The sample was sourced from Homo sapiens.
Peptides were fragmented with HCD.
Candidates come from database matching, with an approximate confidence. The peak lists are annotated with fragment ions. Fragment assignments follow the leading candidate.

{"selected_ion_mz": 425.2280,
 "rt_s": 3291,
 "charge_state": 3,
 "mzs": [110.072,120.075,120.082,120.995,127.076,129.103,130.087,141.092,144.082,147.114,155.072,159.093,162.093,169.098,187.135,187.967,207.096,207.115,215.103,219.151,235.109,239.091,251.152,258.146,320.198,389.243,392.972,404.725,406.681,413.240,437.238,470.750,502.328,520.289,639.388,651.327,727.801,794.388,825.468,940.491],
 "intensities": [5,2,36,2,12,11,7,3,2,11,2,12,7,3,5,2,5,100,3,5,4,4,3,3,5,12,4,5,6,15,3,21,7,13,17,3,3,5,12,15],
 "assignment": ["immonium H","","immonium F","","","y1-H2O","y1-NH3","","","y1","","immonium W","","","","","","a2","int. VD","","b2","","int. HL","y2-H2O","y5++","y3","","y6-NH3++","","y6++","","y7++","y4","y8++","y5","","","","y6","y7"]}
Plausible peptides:
1) SFVDWHLLEK | 99%
Mods: none | Elemental formula: C61H88N14O16 | Theoretical neutral mass: 1272.6503 Da | Precursor mass error: +9.3 ppm | From protein: Zinc finger and BTB domain-containing protein 39 (ZBTB39, O15060) | Location: 516-525 | Organism: Homo sapiens | Measured neutral mass: 1272.662 Da | Residues whose order the peaks leave open: S1-F2, L8-E9